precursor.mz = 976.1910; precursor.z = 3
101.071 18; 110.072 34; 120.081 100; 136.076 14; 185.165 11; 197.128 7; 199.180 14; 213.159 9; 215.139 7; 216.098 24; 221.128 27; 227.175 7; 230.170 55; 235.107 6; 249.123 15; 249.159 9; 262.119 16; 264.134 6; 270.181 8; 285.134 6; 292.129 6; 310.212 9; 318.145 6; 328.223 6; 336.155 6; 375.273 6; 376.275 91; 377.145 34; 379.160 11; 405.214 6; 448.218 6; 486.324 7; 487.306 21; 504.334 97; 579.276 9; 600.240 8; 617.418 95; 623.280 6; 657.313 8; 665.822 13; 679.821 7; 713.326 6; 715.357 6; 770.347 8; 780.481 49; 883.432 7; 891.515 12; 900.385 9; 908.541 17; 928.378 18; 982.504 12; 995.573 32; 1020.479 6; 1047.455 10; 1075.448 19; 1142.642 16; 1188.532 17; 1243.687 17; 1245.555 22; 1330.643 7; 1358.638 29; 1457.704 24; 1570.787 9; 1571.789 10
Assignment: FNDVGEEHFIGLVLITFSQYLQK(+229.16) (prob. 0.99)
Elemental formula: C135[13C]4H209N30[15N]O38 | Intensity explained: 91% | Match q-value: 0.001 | Observed mass: 2925.551 Da | Order taken from the database: F1-N2, V4-H8
Interpreted peaks:
376.28	y1
504.33	y2
617.42	y3
780.48	y4
908.54	y5
995.57	y6
1142.64	y7
1243.69	y8
262.12	b2
377.15	b3
928.38	b8
1075.45	b9
1188.53	b10
1245.56	b11
623.28	b11²⁺
1358.64	b12
679.82	b12²⁺
1457.70	b13
1570.79	b14
486.32	y2-H2O
487.31	y2-NH3
891.52	y5-NH3
900.39	a8
1047.46	a9
1330.64	a12
185.17	LV-CO internal
197.13	IT-H2O internal
199.18	LI-CO internal
213.16	LV internal
215.14	IT internal
216.10	SQ internal
221.13	TF-CO internal
227.18	LI internal
235.11	FS internal
249.12	TF internal
264.13	QY-CO internal
270.18	GLV internal
285.13	HF internal
292.13	QY internal
310.21	LIT-H2O internal
318.15	TFS-H2O internal
328.22	LIT internal
336.16	TFS internal
379.16	SQY internal
405.21	QYL internal
101.07	immonium Q
110.07	immonium H
120.08	immonium F
136.08	immonium Y
230.17	whole tag
1571.79	b14 iso1

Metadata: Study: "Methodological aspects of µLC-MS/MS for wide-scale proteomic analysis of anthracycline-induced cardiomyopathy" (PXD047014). The sample was obtained from Oryctolagus cuniculus. Experimental condition: strain: New Zealand White; material: left ventricular myocardium; tmt channels: daunorubicin-treated and saline control, 3 animals each. The digestion used trypsin. Acquired on Q Exactive with HCD.